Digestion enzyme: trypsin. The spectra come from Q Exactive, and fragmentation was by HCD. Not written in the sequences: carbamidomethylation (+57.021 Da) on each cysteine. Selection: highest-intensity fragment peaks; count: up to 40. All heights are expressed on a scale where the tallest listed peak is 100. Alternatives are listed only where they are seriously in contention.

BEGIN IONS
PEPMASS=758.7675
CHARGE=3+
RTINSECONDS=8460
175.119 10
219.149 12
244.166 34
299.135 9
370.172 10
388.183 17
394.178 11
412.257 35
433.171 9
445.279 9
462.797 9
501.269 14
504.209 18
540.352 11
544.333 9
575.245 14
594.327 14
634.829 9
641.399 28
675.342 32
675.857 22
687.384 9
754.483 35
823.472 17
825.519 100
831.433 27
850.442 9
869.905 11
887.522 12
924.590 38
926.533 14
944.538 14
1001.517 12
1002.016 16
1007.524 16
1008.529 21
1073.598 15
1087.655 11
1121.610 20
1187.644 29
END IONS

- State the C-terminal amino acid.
  Lysine, K.

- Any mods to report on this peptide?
  Modifications to report: none.

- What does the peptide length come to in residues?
  It has 22 residues.

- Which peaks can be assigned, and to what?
  244.166 y2 | 299.135 b4-H2O | 370.172 b5-H2O | 388.183 b5 | 412.257 y4 | 462.797 y9++ | 501.269 b6 | 540.352 y5 | 544.333 y10++ | 594.327 b12++ | 641.399 y6 | 675.857 b13++ | 754.483 y7 | 823.472 y15++ | 825.519 y8 | 887.522 y16++ | 924.590 y9 | 926.533 b10 | 1073.598 b11 | 1087.655 y10 | 1187.644 b12

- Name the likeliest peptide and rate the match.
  {"AASSAIKPVTFNYVALTKPAPK": 0.99}

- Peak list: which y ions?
  y2, y4, y5, y6, y7, y8, y9, y10, y15 and y16.

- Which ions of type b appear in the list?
  b5, b6, b10, b11, b12 and b13.